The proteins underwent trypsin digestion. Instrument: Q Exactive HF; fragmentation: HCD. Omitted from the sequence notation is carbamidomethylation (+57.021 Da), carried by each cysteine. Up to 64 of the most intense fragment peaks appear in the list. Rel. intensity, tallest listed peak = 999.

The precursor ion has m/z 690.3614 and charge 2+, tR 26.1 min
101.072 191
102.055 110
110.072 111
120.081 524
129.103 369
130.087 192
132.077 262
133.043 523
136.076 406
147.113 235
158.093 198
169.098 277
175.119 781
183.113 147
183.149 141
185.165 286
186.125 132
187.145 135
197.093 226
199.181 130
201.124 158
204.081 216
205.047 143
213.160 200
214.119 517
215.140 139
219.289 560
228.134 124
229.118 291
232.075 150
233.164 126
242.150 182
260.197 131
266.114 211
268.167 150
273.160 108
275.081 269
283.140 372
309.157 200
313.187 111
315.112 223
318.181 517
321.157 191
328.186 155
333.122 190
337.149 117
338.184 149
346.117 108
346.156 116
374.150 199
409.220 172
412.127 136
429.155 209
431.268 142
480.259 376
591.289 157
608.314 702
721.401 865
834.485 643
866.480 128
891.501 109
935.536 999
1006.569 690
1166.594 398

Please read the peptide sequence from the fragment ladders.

From precursor m/z 690.3614 and charge 2+, the neutral mass comes to 1378.708 Da.

y series, reading in from the C-terminus, initial value water plus a proton (19.018):
y1 175.119: +156.101 = R
y2 338.184: +163.065 = Y
y3 409.220: +71.036 = A
y4 480.259: +71.039 = A
y5 608.314: +128.055 = Q
y6 721.401: +113.087 = L/I
y7 834.485: +113.084 = L/I
y8 935.536: +101.051 = T
y9 1006.569: +71.033 = A
y10 1166.594: +160.025 = C(+57.02)
Difference between MH+ and the last y ion: 213.12 = tentatively G + R, or N + V, order unknown

The b series is read from the N-terminus and starts from a proton (1.007):
b2 214.119: +213.112 = tentatively G + R, or N + V, order unknown
b3 374.150: +160.031 = C(+57.02)

Putting the steps together: [213.112 Da]CATLLQAAYR. This is not a full sequence. L stands for leucine or isoleucine, which have the same mass.

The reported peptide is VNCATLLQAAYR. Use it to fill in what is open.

Gap 213.112 -> VN (213.111)
Calculated mass 1378.703 Da; observed 1378.708 Da.

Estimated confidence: 0.99
What each peak is:
mz,ion
101.072,Imm-Q
133.043,Imm-C(cam)
136.076,Imm-Y
158.093,y1-NH3+
175.119,y1+
186.125,a2+
187.145,internal TL-CO
197.093,b2-NH3+
204.081,internal CA-CO
214.119,b2+
215.140,internal TL
232.075,internal CA
242.150,internal LQ
275.081,internal NC
313.187,internal LQA
315.112,internal CAT-H2O
321.157,y2-NH3+
333.122,internal CAT
338.184,y2+
346.117,internal NCA
346.156,a3+
374.150,b3+
409.220,y3+
480.259,y4+
591.289,y5-NH3+
608.314,y5+
721.401,y6+
834.485,y7+
935.536,y8+
1006.569,y9+
1166.594,y10+